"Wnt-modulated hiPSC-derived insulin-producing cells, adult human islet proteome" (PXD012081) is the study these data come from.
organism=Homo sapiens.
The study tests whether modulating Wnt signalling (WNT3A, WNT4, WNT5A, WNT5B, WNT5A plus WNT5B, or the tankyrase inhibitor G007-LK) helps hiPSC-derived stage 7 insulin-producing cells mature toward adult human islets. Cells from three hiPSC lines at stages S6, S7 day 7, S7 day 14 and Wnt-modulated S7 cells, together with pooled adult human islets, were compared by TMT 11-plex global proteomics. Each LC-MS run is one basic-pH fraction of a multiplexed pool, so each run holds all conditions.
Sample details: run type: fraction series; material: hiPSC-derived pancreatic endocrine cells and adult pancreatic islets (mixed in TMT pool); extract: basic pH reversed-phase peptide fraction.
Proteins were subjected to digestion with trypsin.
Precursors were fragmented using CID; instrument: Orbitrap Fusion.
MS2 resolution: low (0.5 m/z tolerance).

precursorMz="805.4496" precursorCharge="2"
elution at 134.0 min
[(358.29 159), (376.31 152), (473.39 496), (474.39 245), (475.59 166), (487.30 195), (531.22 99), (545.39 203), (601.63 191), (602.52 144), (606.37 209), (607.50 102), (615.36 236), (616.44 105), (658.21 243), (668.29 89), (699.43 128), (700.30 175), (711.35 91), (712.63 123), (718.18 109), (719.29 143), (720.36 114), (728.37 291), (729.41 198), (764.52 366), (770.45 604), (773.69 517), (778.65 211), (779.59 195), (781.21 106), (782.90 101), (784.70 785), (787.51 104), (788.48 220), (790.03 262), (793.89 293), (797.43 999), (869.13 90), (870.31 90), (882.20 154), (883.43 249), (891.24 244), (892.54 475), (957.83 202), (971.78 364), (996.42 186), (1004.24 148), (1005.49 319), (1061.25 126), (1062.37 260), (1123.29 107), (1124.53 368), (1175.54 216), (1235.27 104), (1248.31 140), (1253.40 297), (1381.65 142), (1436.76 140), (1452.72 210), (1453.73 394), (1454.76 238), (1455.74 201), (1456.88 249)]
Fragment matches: precursor-NH3²⁺ 797.43, b(4) 728.37, b(3) 615.36, y(5) 606.37, b(2) 487.30, a(4) 700.30, b(1) 358.29, y(6) 719.29, b(3)+i 616.44, y(5)+i 607.50, y(4)-H2O 531.22, b(4)-NH3 711.35
Potential peptides:
1. (tmt)-QEQLYLGLFNR - high, 99%
Modifications: a TMT 6/10/11-plex tag on the N-terminus; Monoisotopic mass: 1608.8827 Da; Precursor error: +1.2 ppm; Backbone bonds with an ion: 6 of 10; Protein's organism: Homo sapiens; Observed mass: 1608.885 Da